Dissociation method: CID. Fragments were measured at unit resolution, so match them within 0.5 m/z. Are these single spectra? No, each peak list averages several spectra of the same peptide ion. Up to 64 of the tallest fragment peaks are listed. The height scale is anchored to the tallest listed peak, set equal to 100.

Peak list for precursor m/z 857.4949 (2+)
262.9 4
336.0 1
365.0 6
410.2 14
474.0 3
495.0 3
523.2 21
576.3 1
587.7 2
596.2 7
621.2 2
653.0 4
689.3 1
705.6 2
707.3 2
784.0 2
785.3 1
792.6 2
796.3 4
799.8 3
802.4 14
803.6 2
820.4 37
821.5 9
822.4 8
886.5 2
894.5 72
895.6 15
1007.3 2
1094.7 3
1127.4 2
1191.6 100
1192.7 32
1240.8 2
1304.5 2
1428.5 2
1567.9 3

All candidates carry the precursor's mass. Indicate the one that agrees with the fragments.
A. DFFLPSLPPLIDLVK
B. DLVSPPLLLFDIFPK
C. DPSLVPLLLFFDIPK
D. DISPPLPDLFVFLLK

Answer: A

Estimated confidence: confident
Explained peaks: b(2) (262.9), b(3) (410.2), y(4) (474.0), b(4) (523.2), y(11)^2 (596.2), y(12)^2 (653.0), b(6)-H2O (689.3), b(6) (707.3), y(14)^2 (799.8), b(7)-H2O (802.4), b(7)-H2O M+1 (803.6), b(7) (820.4), b(7) M+1 (821.5), y(8) (894.5), y(8) M+1 (895.6), y(10) (1094.7), b(10) (1127.4), y(11) (1191.6), y(11) M+1 (1192.7), b(11) (1240.8), b(14) (1567.9)